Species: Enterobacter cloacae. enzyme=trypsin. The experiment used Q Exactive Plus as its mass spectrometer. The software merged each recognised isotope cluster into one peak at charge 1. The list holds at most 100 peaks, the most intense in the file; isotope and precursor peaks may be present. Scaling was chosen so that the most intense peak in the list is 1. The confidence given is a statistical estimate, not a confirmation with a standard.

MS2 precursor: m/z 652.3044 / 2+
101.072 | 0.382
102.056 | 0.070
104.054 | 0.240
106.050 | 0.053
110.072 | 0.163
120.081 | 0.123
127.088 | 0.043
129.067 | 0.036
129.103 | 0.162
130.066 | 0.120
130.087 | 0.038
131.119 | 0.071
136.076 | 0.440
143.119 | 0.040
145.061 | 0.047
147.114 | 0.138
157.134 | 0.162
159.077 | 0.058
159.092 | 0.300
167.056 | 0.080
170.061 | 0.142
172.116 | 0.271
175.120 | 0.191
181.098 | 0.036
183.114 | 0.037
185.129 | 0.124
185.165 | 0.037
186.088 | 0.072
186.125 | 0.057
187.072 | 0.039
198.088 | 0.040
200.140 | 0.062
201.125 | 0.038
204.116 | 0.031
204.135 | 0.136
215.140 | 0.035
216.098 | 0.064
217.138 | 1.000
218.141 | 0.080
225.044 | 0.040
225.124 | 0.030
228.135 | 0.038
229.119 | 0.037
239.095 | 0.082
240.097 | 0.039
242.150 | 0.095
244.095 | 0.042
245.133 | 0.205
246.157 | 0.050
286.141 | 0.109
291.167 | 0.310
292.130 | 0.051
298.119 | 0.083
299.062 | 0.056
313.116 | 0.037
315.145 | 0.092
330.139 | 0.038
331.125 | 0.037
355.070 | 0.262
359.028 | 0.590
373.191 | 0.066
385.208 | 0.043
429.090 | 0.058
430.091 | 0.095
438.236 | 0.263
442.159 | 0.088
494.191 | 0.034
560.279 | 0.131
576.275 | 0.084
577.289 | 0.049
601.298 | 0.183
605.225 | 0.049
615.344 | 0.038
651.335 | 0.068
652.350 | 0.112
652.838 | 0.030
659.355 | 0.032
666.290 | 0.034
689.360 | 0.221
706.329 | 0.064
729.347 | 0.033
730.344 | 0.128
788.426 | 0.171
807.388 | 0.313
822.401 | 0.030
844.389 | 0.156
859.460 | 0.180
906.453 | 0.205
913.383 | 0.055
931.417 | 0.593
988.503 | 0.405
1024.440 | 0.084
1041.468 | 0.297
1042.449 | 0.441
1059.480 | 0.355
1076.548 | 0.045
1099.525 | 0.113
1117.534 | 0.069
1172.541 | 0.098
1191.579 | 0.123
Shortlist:
1. MLQSNEYFSGK (firm, 99%)
Monoisotopic mass: 1302.5914 Da; Intensity explained: 46%; Bonds covered: 9 of 10; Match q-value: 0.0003; Order not shown by the fragments: M1-L2
Peak identities: 147.114 = y1; 204.135 = y2; 291.167 = y3; 438.236 = y4; 601.298 = y5; 730.344 = y6; 844.389 = y7; 931.417 = y8; 1059.480 = y9; 245.133 = b2; 373.191 = b3; 129.103 = y1-H2O; 130.087 = y1-NH3; 186.125 = y2-H2O; 1041.468 = y9-H2O; 1042.449 = y9-NH3; 217.138 = a2; 292.130 = internal-FSG; 313.116 = internal-SNE-H2O; 331.125 = internal-SNE; 494.191 = internal-SNEY; 101.072 = Imm-Q; 102.056 = Imm-E; 104.054 = Imm-M; 120.081 = Imm-F; 136.076 = Imm-Y; 218.141 = a2 isotope